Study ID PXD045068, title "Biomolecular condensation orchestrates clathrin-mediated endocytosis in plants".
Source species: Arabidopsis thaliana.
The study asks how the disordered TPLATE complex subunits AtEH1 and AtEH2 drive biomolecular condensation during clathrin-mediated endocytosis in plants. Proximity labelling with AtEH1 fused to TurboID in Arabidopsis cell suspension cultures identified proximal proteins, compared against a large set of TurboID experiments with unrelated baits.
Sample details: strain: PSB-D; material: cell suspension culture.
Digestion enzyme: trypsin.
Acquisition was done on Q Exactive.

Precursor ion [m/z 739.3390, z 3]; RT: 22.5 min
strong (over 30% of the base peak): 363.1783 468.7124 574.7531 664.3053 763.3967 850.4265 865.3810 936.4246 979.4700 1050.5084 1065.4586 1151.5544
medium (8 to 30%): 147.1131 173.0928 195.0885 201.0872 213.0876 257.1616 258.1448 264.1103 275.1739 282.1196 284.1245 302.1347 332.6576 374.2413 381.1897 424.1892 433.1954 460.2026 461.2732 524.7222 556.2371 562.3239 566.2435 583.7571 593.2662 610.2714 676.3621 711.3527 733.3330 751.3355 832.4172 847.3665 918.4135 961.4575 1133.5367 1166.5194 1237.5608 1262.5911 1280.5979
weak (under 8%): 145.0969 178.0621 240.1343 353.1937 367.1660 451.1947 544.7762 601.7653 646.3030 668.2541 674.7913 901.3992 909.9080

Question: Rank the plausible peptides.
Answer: GHSVPDASNAETAESSNTSVQK
Probability: 99%

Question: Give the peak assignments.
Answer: [(850.4265, "y8"), (979.4700, "y9"), (1050.5084, "y10"), (1151.5544, "y11"), (763.3967, "y7"), (468.7124, "b10^2"), (865.3810, "b9"), (574.7531, "b12-H2O^2"), (1065.4586, "b11"), (363.1783, "b4-H2O"), (936.4246, "b10"), (664.3053, "b7"), (195.0885, "b2"), (381.1897, "b4"), (424.1892, "b9-H2O^2"), (961.4575, "y9-H2O"), (733.3330, "y14^2"), (461.2732, "y4"), (275.1739, "y2"), (282.1196, "b3"), (258.1448, "y2-NH3"), (676.3621, "y6"), (1280.5979, "y12"), (213.0876, "internal PD"), (593.2662, "b6"), (284.1245, "internal PDA"), (201.0872, "internal AE"), (562.3239, "y5"), (610.2714, "b13-H2O^2"), (173.0928, "internal TA"), (751.3355, "b8"), (374.2413, "y3"), (1133.5367, "y11-H2O"), (460.2026, "b10-NH3^2"), (264.1103, "b3-H2O"), (433.1954, "b9^2"), (147.1131, "y1"), (918.4135, "y18^2"), (556.2371, "internal PDASNA"), (257.1616, "y2-H2O"), (847.3665, "b9-H2O"), (1237.5608, "b13"), (332.6576, "b7^2"), (1262.5911, "y12-H2O"), (583.7571, "b12^2"), (302.1347, "internal AET"), (524.7222, "b11-NH3^2"), (832.4172, "y8-H2O"), (1166.5194, "b12"), (145.0969, "internal TA-CO"), (353.1937, "a4"), (367.1660, "b8-H2O^2"), (674.7913, "b14-H2O^2"), (646.3030, "b7-H2O"), (909.9080, "y18-NH3^2")]

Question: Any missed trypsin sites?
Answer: Missed cleavages: none.

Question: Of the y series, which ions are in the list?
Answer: y1, y2, y3, y4, y5, y6, y7, y8, y9, y10, y11, y12, y14 and y18.

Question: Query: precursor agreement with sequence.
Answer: Theoretical m/z 739.3402; mass error -1.7 ppm.